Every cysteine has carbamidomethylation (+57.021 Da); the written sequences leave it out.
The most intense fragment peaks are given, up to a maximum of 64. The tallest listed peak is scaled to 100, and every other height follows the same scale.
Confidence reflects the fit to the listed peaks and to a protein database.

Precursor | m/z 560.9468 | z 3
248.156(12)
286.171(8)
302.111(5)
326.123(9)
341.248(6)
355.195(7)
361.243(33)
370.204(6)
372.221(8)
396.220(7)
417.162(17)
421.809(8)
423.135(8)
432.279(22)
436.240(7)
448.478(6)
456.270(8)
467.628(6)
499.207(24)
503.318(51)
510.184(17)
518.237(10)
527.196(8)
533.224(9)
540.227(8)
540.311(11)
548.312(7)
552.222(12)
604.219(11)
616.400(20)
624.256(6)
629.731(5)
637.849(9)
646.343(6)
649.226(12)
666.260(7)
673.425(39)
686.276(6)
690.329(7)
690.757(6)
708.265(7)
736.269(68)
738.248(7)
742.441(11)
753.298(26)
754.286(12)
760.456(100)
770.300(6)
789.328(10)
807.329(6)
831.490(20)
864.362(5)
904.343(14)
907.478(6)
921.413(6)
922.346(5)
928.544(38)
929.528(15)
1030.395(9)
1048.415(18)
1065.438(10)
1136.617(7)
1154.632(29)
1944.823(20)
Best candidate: SNMGHPEPASGLAALTK
Confidence: high
Modifications: none | Molecular formula: C71H117N21O24S | Calculated monoisotopic mass: 1679.8301 Da | Matched intensity: 66% | Bond coverage: 12 of 16 | Residues the ladder does not order: S1-G4, T16-K17
Identified fragments: 248.156 y2 | 361.243 y3 | 432.279 y4 | 503.318 y5 | 616.400 y6 | 673.425 y7 | 760.456 y8 | 831.490 y9 | 928.544 y10 | 1154.632 y12 | 646.343 y13++ | 527.196 b5 | 624.256 b6 | 753.298 b7 | 1065.438 b11 | 533.224 b11++ | 742.441 y8-H2O | 372.221 y8-NH3++ | 456.270 y10-NH3++ | 1136.617 y12-H2O | 637.849 y13-NH3++ | 510.184 b5-NH3 | 736.269 b7-NH3 | 417.162 b8-NH3++ | 1048.415 b11-NH3 | 499.207 a5

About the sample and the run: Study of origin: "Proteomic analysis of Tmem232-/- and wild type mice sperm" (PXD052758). This sample is of Mus musculus origin. Experimental condition: material: sperm from caudal epididymis; time: 8 weeks old; multiplexed genotypes: Tmem232 knockout and wild type. Peptides were generated by digestion with trypsin. What were the spectra measured on? timsTOF Pro. Fragments with a clear isotope pattern were recalculated as singly charged ions.